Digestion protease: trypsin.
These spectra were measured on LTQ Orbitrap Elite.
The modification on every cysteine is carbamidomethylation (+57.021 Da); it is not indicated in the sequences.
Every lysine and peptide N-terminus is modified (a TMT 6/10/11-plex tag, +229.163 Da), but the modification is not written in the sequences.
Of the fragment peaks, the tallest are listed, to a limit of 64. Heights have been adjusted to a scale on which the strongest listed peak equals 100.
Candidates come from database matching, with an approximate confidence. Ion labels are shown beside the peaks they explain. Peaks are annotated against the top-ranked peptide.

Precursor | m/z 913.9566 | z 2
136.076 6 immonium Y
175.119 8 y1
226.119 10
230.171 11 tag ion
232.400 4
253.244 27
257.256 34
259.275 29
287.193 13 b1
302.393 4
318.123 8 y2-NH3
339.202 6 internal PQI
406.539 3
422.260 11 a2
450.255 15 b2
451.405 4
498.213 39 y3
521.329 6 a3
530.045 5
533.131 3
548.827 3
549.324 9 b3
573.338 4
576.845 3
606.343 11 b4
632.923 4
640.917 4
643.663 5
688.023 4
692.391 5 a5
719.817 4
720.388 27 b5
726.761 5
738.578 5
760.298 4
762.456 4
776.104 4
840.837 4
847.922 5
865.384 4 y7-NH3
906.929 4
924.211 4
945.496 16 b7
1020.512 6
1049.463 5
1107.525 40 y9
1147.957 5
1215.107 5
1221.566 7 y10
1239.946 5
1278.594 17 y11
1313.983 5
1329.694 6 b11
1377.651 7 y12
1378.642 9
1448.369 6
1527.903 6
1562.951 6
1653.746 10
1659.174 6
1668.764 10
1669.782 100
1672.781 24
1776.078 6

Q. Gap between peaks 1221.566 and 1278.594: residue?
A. Observed 57.028, residue mass 57.021, matched to glycine (G).

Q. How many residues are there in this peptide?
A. Residue count: 14.

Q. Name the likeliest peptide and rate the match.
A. GYVGNPQIVGDYCR (prob. 99%)

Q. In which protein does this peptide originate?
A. Heparan sulfate proteoglycan 2 (Perlecan) (MGAL_10B082162, A0A8B6H9R0), residues 1514 to 1527.

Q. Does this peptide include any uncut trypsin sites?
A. No missed sites.

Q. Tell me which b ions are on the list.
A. b1, b2, b3, b4, b5, b7 and b11.